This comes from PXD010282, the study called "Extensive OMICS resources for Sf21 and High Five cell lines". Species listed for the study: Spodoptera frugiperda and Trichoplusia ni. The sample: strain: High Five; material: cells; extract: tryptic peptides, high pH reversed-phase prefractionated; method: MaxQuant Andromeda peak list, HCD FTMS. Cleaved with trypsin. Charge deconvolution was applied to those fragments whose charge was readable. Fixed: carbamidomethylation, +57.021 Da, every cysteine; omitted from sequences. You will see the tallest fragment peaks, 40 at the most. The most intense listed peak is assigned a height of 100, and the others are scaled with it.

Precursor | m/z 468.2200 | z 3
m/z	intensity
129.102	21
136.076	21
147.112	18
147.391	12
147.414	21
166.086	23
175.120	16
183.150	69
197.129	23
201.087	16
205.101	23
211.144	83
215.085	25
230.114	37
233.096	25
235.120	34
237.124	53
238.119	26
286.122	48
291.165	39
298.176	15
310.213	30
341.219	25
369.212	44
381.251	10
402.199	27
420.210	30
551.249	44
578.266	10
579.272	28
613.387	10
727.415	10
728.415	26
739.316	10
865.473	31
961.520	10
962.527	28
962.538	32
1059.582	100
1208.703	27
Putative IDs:
1. GSPHSLCLMESGK (90%)
Mods: only the fixed ones; Chemical formula: C57H95N17O20S2; Monoisotopic mass: 1401.6381 Da; Explained intensity: 16%; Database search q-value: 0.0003; Observed mass: 1401.638 Da; Residues the ladder does not order: G1-C7, S11-G12
Peak assignments: 551.249: y5, 291.165: y3, 420.210: y4, 402.199: y4-H2O, 129.102: y1-H2O, 147.112: y1, 739.316: b7